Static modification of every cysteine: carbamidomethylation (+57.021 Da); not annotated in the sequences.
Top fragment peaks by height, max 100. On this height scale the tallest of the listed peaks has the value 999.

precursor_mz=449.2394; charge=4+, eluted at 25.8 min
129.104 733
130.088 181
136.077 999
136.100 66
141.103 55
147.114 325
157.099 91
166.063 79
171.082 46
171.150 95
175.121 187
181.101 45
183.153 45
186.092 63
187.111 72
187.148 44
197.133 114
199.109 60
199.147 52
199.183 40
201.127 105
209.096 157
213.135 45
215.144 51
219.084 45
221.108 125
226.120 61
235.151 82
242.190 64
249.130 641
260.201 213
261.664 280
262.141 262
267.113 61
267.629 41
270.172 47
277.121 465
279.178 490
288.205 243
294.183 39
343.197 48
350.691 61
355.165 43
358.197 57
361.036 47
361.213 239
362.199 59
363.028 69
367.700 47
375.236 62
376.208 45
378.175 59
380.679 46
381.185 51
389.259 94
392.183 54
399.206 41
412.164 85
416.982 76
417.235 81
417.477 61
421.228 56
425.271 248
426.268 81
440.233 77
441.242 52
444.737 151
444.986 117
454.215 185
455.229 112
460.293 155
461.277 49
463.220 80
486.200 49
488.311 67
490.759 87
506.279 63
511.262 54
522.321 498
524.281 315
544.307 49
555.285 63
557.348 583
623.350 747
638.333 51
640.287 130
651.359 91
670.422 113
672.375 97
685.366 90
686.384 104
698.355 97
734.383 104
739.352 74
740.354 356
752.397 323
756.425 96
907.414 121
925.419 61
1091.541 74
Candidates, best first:
- EHERPEFIAYPHLR (confidence 99%)
PTMs: none
Chemical formula: C82H120N24O22
Theoretical neutral mass: 1792.9009 Da
Intensity explained: 26%
Backbone bonds with an ion: 8 of 13
Cleavage: one end was not made by the enzyme
Order taken from the database: E1-H2, E3-F7
Ions assigned: 136.077 is immonium Y, 175.121 is y1, 213.135 is y3(2+), 261.664 is y4(2+), 267.113 is b2, 267.629 is b4-18(2+), 288.205 is y2, 343.197 is y5(2+), 380.679 is b6-18(2+), 425.271 is y3, 444.737 is p-18(4+), 444.986 is p-17(4+), 454.215 is b7-18(2+), 463.220 is b7(2+), 522.321 is y4, 555.285 is b9(2+), 756.425 is y6, 907.414 is b7-18, 925.419 is b7, 1091.541 is b9-18

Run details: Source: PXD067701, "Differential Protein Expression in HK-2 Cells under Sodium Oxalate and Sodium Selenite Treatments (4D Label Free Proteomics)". The sample derives from Homo sapiens. Conditions of this sample: strain: HK-2; material: cells; treatment: sodium oxalate. Digest: trypsin. Fragmentation by HCD; spectra measured on Q Exactive.